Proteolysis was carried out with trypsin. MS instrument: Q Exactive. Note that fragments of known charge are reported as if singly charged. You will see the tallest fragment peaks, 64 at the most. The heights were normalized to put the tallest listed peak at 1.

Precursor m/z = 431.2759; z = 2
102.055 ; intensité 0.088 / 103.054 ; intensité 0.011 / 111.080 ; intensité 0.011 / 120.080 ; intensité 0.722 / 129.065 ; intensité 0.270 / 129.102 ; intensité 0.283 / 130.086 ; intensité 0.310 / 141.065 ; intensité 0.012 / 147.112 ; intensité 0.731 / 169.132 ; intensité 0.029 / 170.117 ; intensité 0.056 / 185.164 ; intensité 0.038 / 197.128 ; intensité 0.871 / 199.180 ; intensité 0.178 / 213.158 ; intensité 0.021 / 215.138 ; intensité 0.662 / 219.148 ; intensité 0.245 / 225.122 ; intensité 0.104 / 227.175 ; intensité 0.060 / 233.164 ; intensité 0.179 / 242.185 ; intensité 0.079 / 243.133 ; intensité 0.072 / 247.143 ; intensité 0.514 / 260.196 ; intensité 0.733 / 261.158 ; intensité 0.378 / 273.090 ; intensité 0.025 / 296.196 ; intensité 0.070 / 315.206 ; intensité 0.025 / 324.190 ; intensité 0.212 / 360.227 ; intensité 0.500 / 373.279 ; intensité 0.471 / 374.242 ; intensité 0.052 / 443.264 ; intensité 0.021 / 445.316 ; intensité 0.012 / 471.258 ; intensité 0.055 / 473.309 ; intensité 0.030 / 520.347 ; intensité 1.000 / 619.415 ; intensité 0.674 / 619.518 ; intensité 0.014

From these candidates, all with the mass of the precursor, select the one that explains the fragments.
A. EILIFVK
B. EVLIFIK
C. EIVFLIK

Answer: C
Match counts for b and y ions: 3 for A, 3 for B and 6 for C.

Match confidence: very high
Peak labels:
102.055 a1
120.080 imm F
129.102 y1-H2O
130.086 y1-NH3
147.112 y1
185.164 internal IV-CO
199.180 internal LI-CO
213.158 internal IV
215.138 a2
219.148 internal VF-CO
225.122 b2-H2O
227.175 internal LI
233.164 internal FL-CO
242.185 y2-H2O
243.133 b2
247.143 internal VF
260.196 y2
261.158 internal FL
324.190 b3-H2O
360.227 internal IVF
373.279 y3
374.242 internal FLI
471.258 b4-H2O
473.309 internal IVFL
520.347 y4
619.415 y5